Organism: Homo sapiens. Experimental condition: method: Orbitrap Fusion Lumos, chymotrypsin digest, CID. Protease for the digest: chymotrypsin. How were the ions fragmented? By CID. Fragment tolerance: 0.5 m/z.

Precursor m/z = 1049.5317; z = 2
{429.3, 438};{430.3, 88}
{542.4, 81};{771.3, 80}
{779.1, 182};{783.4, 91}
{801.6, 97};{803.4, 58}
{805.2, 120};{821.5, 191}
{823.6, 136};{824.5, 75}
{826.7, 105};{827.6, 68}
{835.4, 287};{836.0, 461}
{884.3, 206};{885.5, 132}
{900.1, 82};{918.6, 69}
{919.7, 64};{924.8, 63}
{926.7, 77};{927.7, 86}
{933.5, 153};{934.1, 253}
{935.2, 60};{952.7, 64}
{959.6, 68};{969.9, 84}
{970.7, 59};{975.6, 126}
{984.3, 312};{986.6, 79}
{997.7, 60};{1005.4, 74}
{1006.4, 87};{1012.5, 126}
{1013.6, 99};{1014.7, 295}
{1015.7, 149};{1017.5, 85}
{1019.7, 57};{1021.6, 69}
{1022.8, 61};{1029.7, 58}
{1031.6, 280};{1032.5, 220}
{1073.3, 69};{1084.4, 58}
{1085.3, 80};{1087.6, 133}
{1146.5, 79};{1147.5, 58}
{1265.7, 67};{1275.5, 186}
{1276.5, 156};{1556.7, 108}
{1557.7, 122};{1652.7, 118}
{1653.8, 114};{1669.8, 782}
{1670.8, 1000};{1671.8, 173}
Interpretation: C[+57.0215]KVEHESFEEPALIPVTL - 99%
Calculated mass: 2097.0452 Da | Precursor mass error: +1.7 ppm | Intensity explained: 50% | Cleavages seen: 9 of 17 | Source protein: Nectin-2 (NECTIN2, Q92692) | Protein's organism: Homo sapiens | Observed mass: 2097.049 Da | Peptide ends: one end was not made by the enzyme | Residues whose order the peaks leave open: K2-E6, S7-F8, P11-L13, P15-V16
Fragment assignments: 429.3 -> y_4 | 430.3 -> y_4 isotope | 542.4 -> y_5 | 779.1 -> b_13++ | 783.4 -> b_6 | 823.6 -> y_8 | 824.5 -> y_8 isotope | 835.4 -> b_14++ | 933.5 -> b_16++ | 952.7 -> y_9 | 969.9 -> y_17++ | 984.3 -> b_17++ | 1017.5 -> b_8 | 1146.5 -> b_9 | 1147.5 -> b_9 isotope | 1275.5 -> b_10 | 1276.5 -> b_10 isotope | 1556.7 -> b_13 | 1557.7 -> b_13 isotope | 1652.7 -> b_14-NH3 | 1653.8 -> b_14-NH3 isotope | 1669.8 -> b_14 | 1670.8 -> b_14 isotope